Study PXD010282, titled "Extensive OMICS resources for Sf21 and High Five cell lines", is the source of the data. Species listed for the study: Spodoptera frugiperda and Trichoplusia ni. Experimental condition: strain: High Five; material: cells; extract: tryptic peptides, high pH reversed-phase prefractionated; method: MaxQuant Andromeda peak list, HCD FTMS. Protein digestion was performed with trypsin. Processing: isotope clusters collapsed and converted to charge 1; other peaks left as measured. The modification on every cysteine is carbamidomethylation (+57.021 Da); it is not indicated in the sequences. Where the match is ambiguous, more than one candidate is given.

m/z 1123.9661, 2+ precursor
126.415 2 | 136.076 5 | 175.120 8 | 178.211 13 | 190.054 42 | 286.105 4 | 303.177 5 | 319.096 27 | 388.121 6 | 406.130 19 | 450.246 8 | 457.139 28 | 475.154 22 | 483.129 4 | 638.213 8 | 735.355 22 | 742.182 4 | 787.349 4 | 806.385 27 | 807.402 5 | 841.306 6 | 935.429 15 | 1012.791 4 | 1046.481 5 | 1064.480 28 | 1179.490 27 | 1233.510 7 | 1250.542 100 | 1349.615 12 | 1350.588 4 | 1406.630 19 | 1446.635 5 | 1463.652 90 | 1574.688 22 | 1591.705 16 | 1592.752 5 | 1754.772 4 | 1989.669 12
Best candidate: [+42.0106]-M[+15.9949]ESSYQGGVADEEAGNNFQR 0.99
Modified residues: acetylation on the N-terminus and oxidation on M1 | Molecular formula: C91H135N27O38S | Precursor mass error: -0.2 ppm | Matched intensity: 87% | Bond coverage: 17 of 19 | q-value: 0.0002 | From protein: Syntaxin-7 (LOC113505867, A0A7E5WVJ2) | Residues: 1-20 | Organism: Trichoplusia ni | Stretches of unproven order: G15-N17
Ion assignments:
mz,ion
136.076,imm Y
175.120,y1
190.054,b1
303.177,y2
319.096,b2
388.121,b3-18
406.130,b3
450.246,y3
475.154,b4-18
638.213,b5-18
735.355,y6
787.349,y15-18^2
806.385,y7
841.306,b7
935.429,y8
1046.481,y9-18
1064.480,y9
1179.490,y10
1233.510,y11-17
1250.542,y11
1349.615,y12
1406.630,y13
1446.635,y14-17
1463.652,y14
1574.688,y15-17
1591.705,y15
1754.772,y16